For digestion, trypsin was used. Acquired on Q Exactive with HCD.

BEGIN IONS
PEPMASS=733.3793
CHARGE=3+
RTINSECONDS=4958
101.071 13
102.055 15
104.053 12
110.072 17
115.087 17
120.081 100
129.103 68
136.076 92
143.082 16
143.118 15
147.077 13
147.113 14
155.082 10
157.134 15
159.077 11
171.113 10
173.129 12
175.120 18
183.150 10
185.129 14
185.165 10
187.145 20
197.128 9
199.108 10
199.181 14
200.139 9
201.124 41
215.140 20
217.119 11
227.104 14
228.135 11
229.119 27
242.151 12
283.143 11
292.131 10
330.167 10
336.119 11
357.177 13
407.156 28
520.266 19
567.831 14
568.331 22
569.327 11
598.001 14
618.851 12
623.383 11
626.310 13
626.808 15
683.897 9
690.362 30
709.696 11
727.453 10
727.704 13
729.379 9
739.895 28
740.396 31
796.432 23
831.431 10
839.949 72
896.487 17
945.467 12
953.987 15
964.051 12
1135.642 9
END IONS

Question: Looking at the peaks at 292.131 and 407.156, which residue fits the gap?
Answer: The peaks are 115.025 apart, matching aspartate (D) with residue mass 115.027.

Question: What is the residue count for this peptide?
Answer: 19 residues in total.

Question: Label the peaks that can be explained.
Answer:
mz,ion
175.120,y1
520.266,y8^2
626.310,y10^2
690.362,y11^2
739.895,y12^2
796.432,y13^2
839.949,y14^2
896.487,y15^2
953.987,y16^2
709.696,y18^3
292.131,b3
407.156,b4
831.431,y14-NH3^2
101.071,a2
727.704,precursor-NH3^3
173.129,int. LS-CO
201.124,int. LS
229.119,int. DL
336.119,int. GYD
102.055,imm(E)
120.081,imm(F)
136.076,imm(Y)
626.808,y10^2 isotope
740.396,y12^2 isotope

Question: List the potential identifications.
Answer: AGYDLSLVKPDFEREFGVR (confident, 99%)